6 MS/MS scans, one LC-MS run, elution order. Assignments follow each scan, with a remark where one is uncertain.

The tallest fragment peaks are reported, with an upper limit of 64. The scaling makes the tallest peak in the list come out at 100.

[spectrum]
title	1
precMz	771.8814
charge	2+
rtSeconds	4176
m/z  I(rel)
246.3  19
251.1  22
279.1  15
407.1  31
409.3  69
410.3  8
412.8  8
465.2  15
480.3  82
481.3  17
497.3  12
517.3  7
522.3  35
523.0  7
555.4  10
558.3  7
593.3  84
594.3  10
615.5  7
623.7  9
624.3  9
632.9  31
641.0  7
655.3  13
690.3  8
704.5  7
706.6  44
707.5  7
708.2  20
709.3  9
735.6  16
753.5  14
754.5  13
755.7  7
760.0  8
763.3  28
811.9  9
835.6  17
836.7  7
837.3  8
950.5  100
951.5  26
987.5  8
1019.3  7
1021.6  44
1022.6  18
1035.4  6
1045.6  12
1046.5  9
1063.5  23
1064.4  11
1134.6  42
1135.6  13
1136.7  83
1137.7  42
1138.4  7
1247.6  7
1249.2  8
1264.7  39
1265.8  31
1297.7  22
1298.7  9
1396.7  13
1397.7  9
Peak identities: 246.3 = y2, 251.1 = a2, 279.1 = b2, 407.1 = b3, 409.3 = y3, 410.3 = y3 M+1, 480.3 = y4, 481.3 = y4 M+1, 522.3 = b4, 593.3 = b5 or y5, 632.9 = y11(2+), 690.3 = b6-18, 706.6 = y6, 707.5 = y6 M+1, 708.2 = b6, 709.3 = b6 M+1, 835.6 = y7, 836.7 = y7 M+1, 837.3 = b7, 950.5 = y8, 951.5 = y8 M+1, 1021.6 = y9, 1022.6 = y9 M+1, 1045.6 = b9-18, 1063.5 = b9, 1064.4 = b9 M+1, 1134.6 = b10, 1135.6 = b10 M+1, 1136.7 = y10, 1137.7 = y10 M+1, 1247.6 = y11-17, 1264.7 = y11, 1265.8 = y11 M+1, 1297.7 = b11, 1298.7 = b11 M+1, 1396.7 = b12, 1397.7 = b12 M+1
Top hit: MFQN[Deamidated]ADELLAYVK
ID confidence: 95%
Other possibilities: none found
Monoisotopic mass: 1541.7436 Da
Error: +3.0 ppm
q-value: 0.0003

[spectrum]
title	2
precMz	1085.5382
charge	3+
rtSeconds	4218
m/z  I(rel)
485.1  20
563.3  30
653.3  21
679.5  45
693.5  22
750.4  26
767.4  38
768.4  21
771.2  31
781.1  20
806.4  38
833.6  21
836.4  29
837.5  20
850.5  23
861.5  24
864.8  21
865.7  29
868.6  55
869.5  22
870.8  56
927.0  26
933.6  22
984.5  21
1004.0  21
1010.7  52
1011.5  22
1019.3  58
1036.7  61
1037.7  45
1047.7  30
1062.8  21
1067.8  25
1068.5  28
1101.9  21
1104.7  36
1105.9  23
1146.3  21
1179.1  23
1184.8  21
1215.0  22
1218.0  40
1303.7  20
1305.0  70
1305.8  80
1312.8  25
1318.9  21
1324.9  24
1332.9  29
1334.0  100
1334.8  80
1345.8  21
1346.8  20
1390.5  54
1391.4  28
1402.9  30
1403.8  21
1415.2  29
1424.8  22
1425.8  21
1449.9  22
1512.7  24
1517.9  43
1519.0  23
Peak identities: 870.8 = y17(2+), 933.6 = y9, 1019.3 = b19(2+), 1047.7 = y10, 1104.7 = y11, 1105.9 = y11 M+1, 1146.3 = y22(2+), 1218.0 = b23(2+) or y12, 1303.7 = y25(2+), 1318.9 = b25(2+), 1402.9 = y14, 1403.8 = y14 M+1
Top hit: GWLAGYTDVSHDVITHVNALGNLSDVTADGR isolated at M+1
ID confidence: 85%
Other possibilities: none found
Monoisotopic mass: 3252.5800 Da
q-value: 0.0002

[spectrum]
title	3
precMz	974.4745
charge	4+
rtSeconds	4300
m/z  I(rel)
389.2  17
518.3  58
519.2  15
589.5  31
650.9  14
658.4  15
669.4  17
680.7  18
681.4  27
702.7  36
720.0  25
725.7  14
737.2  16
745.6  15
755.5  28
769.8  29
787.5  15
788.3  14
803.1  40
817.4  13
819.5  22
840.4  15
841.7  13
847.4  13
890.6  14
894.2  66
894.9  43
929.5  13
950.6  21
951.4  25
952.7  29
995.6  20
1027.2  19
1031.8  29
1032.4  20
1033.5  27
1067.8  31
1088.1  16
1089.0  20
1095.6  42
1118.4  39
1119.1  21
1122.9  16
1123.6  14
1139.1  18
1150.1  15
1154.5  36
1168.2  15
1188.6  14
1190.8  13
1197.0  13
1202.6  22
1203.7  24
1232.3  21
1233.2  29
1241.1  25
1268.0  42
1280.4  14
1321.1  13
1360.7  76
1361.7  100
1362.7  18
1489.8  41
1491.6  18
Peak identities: 389.2 = y3, 518.3 = y4, 519.2 = y4 M+1, 589.5 = y5, 702.7 = y6, 745.6 = b13(2+) or y13(2+), 769.8 = b21(3+), 817.4 = y7, 847.4 = b7-18, 929.5 = y8-17, 952.7 = b17(2+), 1031.8 = y19(2+) or b19(2+), 1033.5 = y9, 1088.1 = b20(2+), 1268.0 = b23(2+), 1360.7 = y12, 1489.8 = y13 or b13
Top hit: RLIDYGFHAPTMSFPVAGTLMVEPTESEDLAEVDR isolated at M+1
ID confidence: 25%
Other possibilities: R[Deamidated]LIDYGFHAPTMSFPVAGTLMVEPTESEDLAEVDR, 10%

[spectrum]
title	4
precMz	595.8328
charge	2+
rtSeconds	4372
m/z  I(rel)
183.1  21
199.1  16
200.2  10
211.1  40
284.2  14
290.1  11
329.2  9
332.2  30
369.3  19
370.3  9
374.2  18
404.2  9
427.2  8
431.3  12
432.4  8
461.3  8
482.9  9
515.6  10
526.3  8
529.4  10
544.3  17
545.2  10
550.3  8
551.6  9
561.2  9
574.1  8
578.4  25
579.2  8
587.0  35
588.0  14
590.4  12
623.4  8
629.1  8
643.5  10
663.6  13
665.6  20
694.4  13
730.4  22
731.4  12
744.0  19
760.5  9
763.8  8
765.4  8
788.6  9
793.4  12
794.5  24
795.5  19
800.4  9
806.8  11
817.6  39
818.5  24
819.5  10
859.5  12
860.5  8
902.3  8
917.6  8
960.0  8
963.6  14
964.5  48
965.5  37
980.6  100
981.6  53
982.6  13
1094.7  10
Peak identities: 183.1 = a2, 211.1 = b2, 332.2 = y3, 374.2 = b3, 431.3 = y4, 461.3 = b4, 526.3 = y5-18, 544.3 = y5, 587.0 = prec-18(2+), 730.4 = y6, 731.4 = y6 M+1, 760.5 = b6, 817.6 = y7, 818.5 = y7 M+1, 859.5 = b7, 860.5 = b7 M+1, 980.6 = y8, 981.6 = y8 M+1
Top hit: PLYSWLVGQK
ID confidence: 99%
Other possibilities: none found
Monoisotopic mass: 1189.6495 Da
Error: +1.3 ppm
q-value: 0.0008

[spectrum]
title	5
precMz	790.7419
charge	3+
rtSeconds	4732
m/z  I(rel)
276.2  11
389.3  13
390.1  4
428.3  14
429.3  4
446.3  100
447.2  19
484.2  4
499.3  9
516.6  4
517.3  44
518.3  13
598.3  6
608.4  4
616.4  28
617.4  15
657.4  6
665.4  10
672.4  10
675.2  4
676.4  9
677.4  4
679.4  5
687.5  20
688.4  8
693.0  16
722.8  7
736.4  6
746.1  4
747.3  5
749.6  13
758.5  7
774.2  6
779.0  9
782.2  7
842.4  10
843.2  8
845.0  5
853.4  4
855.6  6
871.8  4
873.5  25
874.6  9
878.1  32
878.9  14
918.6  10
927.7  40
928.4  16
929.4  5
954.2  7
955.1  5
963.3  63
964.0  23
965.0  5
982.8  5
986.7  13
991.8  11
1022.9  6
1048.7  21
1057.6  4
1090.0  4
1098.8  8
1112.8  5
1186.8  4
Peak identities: 276.2 = y2, 389.3 = y3, 390.1 = y3 M+1, 428.3 = y4-18 or y9-18(2+), 446.3 = y4, 447.2 = y4 M+1, 499.3 = y5-18, 517.3 = y5, 518.3 = y5 M+1, 598.3 = y6-18, 616.4 = y6, 617.4 = y6 M+1, 657.4 = b12(2+), 672.4 = b6, 687.5 = y7, 688.4 = y7 M+1, 693.0 = b13(2+), 749.6 = b14(2+), 758.5 = y8, 842.4 = b16(2+), 855.6 = y9-18, 873.5 = y9, 874.6 = y9 M+1, 878.1 = b17(2+), 918.6 = b18-18(2+), 927.7 = b18(2+), 963.3 = b19(2+), 986.7 = y10, 991.8 = b20(2+), 1057.6 = y11, 1186.8 = y12
Top hit: RN[Deamidated]GTLEPASWAEAIDAAVAGLTR
ID confidence: 80%
Other possibilities: none found

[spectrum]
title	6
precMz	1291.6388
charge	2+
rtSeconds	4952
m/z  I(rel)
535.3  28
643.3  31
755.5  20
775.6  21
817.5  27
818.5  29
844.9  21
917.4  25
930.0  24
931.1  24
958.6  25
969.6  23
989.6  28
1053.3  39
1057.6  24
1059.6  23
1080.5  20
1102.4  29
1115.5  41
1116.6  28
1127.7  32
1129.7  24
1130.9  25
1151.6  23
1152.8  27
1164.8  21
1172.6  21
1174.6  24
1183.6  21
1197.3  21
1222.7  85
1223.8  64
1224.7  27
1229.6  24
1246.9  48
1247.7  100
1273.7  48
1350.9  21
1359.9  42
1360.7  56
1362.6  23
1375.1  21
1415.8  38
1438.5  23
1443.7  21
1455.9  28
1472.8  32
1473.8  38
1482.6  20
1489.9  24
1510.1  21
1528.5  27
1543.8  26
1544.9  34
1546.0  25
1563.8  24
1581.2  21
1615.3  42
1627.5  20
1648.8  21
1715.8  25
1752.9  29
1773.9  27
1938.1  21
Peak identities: no ion series assigned
Top hit: not identified

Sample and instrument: The sample originates from Cutibacterium granulosum DSM 20700. Proteolysis was carried out with trypsin. Fragmentation by CID; spectra measured on Orbitrap Fusion Lumos. MS2 resolution: low (0.5 m/z tolerance).